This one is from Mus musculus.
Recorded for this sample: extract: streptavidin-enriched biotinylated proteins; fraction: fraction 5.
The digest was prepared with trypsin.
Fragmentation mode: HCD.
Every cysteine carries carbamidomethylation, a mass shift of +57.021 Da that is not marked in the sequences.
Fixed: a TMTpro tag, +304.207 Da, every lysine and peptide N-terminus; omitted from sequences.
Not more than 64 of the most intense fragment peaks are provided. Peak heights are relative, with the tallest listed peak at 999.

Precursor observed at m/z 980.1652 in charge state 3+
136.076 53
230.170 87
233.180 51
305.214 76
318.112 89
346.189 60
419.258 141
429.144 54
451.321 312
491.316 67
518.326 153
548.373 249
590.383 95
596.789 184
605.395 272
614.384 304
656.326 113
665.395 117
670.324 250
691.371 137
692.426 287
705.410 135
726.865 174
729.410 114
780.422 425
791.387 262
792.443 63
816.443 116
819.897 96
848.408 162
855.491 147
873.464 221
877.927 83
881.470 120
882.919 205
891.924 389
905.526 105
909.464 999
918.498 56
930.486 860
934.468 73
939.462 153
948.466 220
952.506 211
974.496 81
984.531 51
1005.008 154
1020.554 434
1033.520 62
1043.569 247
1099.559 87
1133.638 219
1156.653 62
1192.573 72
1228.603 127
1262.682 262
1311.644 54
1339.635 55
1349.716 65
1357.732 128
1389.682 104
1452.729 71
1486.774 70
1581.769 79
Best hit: RDDNICNFLEGGSLIGGSDYK
Probability correct: 99%
Other contenders: none
PTMs: only the fixed ones
Elemental formula: C114[13C]14H202N30[15N]4O42S
Theoretical neutral mass: 2937.4788 Da
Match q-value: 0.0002
Protein match: AP-3 complex subunit sigma-2 (Ap3s2, Q8BSZ2)
Location: 42-62
Taxon: Mus musculus
Measured neutral mass: 2937.474 Da
Stretches of unproven order: R1-D3, N4-I5, C6-N7
Labelled peaks:
451.32	y1
614.38	y2
729.41	y3
816.44	y4
873.46	y5
930.49	y6
1043.57	y7
1156.65	y8
1357.73	y11
1486.77	y12
691.37	b3
346.19	b3^2
918.50	b5
1192.57	b7
596.79	b7^2
1339.64	b8
670.32	b8^2
1452.73	b9
726.87	b9^2
1581.77	b10
791.39	b10^2
819.90	b11^2
848.41	b12^2
891.92	b13^2
948.47	b14^2
1005.01	b15^2
1033.52	b16^2
882.92	b13-H2O^2
939.46	b14-H2O^2
1311.64	a8
974.50	prec-NH3^3
136.08	imm Y
305.21	whole tag